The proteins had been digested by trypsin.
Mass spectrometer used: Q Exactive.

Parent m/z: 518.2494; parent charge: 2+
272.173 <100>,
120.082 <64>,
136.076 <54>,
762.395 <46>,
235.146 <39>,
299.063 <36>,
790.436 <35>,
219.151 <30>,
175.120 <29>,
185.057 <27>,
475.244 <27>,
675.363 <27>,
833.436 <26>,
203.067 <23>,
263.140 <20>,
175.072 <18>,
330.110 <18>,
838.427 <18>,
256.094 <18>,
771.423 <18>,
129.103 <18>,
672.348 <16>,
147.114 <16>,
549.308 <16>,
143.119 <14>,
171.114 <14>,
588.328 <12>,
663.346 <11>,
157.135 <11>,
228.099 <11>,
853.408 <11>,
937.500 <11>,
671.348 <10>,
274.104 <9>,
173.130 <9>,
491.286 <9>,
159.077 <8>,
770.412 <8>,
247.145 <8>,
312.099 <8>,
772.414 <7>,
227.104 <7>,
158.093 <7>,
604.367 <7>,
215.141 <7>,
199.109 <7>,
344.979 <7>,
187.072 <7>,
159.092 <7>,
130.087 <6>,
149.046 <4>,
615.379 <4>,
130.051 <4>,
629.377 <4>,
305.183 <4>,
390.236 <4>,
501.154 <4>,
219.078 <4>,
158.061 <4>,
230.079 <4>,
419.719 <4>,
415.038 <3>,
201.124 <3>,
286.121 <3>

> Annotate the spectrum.
y1 +R 175.120, y3 +WN 475.244, y4 +L 588.328, y5 +S 675.363, y6 +S 762.395, y7 +A 833.436, b2 +DS 203.067, b3 +A 274.104, y1-17 158.093, b2-18 185.057, b3-18 256.094, a2 175.072, imm W 159.092

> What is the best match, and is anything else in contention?
DSASSLWNR [99%]

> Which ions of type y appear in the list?
y1, y3, y4, y5, y6 and y7.

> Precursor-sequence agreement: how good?
With a calculated m/z of 518.2463, the error comes to +5.9 ppm.

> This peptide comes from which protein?
V-type proton ATPase subunit C (VHA-C, Q9SDS7), residues 14 to 22.